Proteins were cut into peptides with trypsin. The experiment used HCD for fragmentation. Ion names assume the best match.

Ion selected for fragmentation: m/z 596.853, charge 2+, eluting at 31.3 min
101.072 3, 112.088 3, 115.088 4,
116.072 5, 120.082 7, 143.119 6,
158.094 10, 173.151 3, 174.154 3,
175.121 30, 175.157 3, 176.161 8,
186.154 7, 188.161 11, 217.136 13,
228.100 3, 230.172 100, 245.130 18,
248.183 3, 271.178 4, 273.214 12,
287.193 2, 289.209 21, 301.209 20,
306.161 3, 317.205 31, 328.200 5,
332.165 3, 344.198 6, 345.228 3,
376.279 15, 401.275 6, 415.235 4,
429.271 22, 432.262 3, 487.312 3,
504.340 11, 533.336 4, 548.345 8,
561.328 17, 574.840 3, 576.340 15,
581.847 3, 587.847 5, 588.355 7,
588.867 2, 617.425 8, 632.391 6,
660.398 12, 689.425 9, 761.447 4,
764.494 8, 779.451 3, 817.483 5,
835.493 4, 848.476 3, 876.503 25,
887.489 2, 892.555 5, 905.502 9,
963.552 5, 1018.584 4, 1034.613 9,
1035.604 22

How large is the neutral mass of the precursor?
That works out to 1191.691 Da: (m/z − 1.00728) × 2.

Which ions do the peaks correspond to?
175.121 y1, 345.228 y3, 432.262 y4, 779.451 y7, 876.503 y8, 317.205 b1, 561.328 b3, 660.398 b4, 761.447 b5, 848.476 b6, 905.502 b7, 1018.584 b8, 158.094 y1-17, 271.178 y2-17, 328.200 y3-17, 415.235 y4-17, 887.489 b7-18, 289.209 a1, 533.336 a3, 587.847 precursor-18^2, 344.198 int(PFV), 112.088 imm. R-17, 120.082 imm. F, 230.172 cleaved tag

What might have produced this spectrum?
(tmt)-SPFVTSGIR
Est. probability: 99%